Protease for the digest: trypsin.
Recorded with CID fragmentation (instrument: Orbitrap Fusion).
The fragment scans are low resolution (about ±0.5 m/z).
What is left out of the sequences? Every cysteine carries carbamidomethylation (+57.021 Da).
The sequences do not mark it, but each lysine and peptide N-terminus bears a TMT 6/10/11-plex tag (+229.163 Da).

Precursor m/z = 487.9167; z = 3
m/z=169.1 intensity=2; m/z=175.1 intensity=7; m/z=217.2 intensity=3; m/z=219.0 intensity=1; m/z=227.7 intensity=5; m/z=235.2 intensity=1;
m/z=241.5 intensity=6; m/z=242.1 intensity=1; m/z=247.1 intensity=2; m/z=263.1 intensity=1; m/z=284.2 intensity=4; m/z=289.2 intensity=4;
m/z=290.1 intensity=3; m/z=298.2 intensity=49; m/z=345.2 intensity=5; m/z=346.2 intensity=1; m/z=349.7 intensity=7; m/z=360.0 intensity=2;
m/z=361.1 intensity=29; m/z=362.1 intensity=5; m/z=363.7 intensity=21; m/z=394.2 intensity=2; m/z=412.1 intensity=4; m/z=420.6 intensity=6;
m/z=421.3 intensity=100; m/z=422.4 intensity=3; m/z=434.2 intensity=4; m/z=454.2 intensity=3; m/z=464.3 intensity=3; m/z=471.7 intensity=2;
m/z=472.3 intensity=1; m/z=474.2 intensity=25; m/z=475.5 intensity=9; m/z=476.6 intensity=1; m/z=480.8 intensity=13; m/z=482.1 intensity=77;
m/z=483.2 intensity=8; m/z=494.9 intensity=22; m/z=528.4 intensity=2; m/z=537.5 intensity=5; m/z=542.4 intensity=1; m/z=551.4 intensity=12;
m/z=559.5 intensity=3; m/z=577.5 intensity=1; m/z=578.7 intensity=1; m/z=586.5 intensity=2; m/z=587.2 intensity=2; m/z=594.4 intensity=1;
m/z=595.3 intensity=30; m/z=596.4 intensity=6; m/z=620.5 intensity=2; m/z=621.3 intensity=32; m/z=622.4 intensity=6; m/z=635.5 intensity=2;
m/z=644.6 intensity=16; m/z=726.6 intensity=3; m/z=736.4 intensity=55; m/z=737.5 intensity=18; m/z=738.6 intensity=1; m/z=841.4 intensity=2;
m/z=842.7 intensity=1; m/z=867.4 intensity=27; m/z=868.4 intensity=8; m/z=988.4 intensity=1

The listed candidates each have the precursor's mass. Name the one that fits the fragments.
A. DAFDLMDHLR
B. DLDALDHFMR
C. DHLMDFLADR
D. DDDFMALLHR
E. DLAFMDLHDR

C

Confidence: confident, 99%
Peak assignments:
mz,ion
175.1,y1
361.1,y3
474.2,y4
621.3,y5
736.4,y6
867.4,y7
434.2,y7^2+
559.5,y9^2+
345.2,b1
595.3,b3
298.2,b3^2+
363.7,b4^2+
841.4,b5
421.3,b5^2+
494.9,b6^2+
551.4,b7^2+
644.6,b9^2+
454.2,a2
362.1,y3 M+1
596.4,b3 M+1
622.4,y5 M+1
737.5,y6 M+1
868.4,y7 M+1